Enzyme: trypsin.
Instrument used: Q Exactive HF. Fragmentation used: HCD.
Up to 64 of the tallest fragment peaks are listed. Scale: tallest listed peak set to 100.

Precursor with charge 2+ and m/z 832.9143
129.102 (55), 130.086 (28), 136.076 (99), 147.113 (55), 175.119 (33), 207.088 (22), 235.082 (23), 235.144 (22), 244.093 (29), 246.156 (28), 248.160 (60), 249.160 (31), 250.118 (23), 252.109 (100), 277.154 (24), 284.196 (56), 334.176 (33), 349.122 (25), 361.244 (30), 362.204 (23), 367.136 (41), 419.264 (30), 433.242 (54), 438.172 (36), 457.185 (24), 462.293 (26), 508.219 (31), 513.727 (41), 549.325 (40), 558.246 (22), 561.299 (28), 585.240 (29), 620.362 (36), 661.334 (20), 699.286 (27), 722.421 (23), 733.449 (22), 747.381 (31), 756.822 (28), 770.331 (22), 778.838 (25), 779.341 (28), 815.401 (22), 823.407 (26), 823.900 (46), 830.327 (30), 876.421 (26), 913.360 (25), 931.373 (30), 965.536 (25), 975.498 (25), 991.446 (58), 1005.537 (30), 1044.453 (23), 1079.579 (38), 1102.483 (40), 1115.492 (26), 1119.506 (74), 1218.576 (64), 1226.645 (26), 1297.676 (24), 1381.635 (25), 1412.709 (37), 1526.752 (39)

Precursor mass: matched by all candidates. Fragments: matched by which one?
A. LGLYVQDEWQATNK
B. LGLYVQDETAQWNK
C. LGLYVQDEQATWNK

A.

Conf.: near certain
Assignments: 136.076 [imm Y]; 1119.506 [y9]; 1218.576 [y10]; 991.446 [y8]; 284.196 [b3]; 129.102 [y1-H2O]; 147.113 [y1]; 433.242 [y4]; 1102.483 [y9-NH3]; 334.176 [internal GLY]; 747.381 [y6]; 561.299 [y5]; 130.086 [y1-NH3]; 876.421 [y7]; 1381.635 [y11]; 362.204 [y3]
Probably mixed in: HNDAFNMTLASTLTK, 2+, precursor 832.41. Ions: 248.160 [y2]; 252.109 [b2]; 361.244 [y3]; 367.136 [b3]; 438.172 [b4]; 462.293 [y4]; 549.325 [y5]; 585.240 [b5]; 620.362 [y6]; 699.286 [b6]; 733.449 [y7]; 830.327 [b7]; 931.373 [b8]; 965.536 [y9]; 1044.453 [b9]; 1079.579 [y10]; 1115.492 [b10]; 1226.645 [y11]; 1297.676 [y12]; 1412.709 [y13]; 1526.752 [y14]